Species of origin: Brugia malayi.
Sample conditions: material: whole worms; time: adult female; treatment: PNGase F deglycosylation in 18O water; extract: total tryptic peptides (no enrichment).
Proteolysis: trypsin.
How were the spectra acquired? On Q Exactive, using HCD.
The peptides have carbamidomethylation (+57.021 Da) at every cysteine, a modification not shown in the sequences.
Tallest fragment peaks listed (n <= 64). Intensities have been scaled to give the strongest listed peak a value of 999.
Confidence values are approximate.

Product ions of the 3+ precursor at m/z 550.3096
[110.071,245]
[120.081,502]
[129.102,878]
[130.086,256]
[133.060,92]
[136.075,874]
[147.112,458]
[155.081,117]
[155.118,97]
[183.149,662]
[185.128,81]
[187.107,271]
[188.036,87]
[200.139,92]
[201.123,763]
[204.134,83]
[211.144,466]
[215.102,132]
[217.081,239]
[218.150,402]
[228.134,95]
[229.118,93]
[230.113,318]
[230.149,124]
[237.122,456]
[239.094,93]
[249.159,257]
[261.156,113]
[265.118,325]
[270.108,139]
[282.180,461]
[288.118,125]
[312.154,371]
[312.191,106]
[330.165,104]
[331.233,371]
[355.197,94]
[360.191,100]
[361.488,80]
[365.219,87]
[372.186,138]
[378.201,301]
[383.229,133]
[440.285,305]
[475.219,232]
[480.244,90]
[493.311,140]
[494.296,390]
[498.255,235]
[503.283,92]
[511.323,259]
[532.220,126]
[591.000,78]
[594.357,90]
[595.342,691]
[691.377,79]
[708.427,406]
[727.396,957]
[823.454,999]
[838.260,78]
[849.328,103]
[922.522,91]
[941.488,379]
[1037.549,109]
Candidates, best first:
1. KTPIATDVDLTYLAK - confident, 99%
Elemental formula: C75H125N17O24
Mass error: -0.8 ppm
Bond coverage: 12 of 14
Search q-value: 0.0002
Source protein: vesicle-fusing ATPase (Bm1994, A0A0J9XXY9)
Protein positions: 669-683
Organism: Brugia malayi
Neutral mass: 1647.907 Da
Stretches of unproven order: K1-T2, P3-I4
What each peak is: 129.102 -> y(1)-H2O+, 130.086 -> y(1)-NH3+, 136.075 -> Y immonium, 147.112 -> y(1)+, 183.149 -> PI-CO internal, 185.128 -> IA internal, 187.107 -> DV-CO internal, 200.139 -> y(2)-H2O+, 201.123 -> y(2)-NH3+, 211.144 -> PI internal, 215.102 -> DV internal, 217.081 -> TD internal, 218.150 -> y(2)+, 229.118 -> DL internal, 230.149 -> b(2)+, 237.122 -> TY-CO internal, 265.118 -> TY internal, 270.108 -> ATD-H2O internal, 282.180 -> PIA internal, 288.118 -> ATD internal, 312.154 -> DLT-H2O internal, 312.191 -> TPI internal, 330.165 -> DLT internal, 331.233 -> y(3)+, 355.197 -> b(7)-H2O++, 360.191 -> LTY-H2O internal, 378.201 -> LTY internal, 383.229 -> TPIA internal, 440.285 -> b(4)+, 493.311 -> b(5)-H2O+, 494.296 -> y(4)+, 498.255 -> PIATD internal, 511.323 -> b(5)+, 594.357 -> b(6)-H2O+, 595.342 -> y(5)+, 708.427 -> y(6)+, 727.396 -> b(7)+, 823.454 -> y(7)+, 922.522 -> y(8)+, 941.488 -> b(9)+, 1037.549 -> y(9)+